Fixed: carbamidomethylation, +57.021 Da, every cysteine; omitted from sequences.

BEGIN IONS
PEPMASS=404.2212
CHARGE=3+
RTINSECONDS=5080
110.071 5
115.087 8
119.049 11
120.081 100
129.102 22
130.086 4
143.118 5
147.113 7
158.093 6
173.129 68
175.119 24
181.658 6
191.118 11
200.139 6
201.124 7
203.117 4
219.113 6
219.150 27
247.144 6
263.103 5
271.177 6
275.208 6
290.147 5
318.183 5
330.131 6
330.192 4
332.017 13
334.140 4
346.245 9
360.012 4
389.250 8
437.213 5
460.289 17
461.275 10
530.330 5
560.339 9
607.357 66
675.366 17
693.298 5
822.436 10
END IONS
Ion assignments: 120.081 imm(F), 129.102 y1-H2O, 130.086 y1-NH3, 147.113 y1, 219.150 a2, 247.144 b2, 275.208 y2, 318.183 b3, 330.131 internal DVD, 334.140 internal AFD, 346.245 y3, 461.275 y4, 560.339 y5, 675.366 y6, 822.436 y7
Leading candidate: FVAAFDVDAKK
Certainty: confident, 99%
PTMs: none
Precursor mass error: +2.0 ppm
Share of listed intensity explained: 44%
Species: Mycobacterium tuberculosis
Measured neutral mass: 1209.642 Da
Residues whose order the peaks leave open: F1-V2

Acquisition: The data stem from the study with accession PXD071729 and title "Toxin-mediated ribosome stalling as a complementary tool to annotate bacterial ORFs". Sample: Mycobacterium tuberculosis H37Rv. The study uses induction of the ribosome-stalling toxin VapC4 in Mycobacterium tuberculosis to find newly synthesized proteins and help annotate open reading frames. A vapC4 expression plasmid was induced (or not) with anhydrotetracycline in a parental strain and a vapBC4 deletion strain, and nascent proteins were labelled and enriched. Peptides were generated by digestion with trypsin. Data acquired on Orbitrap Eclipse.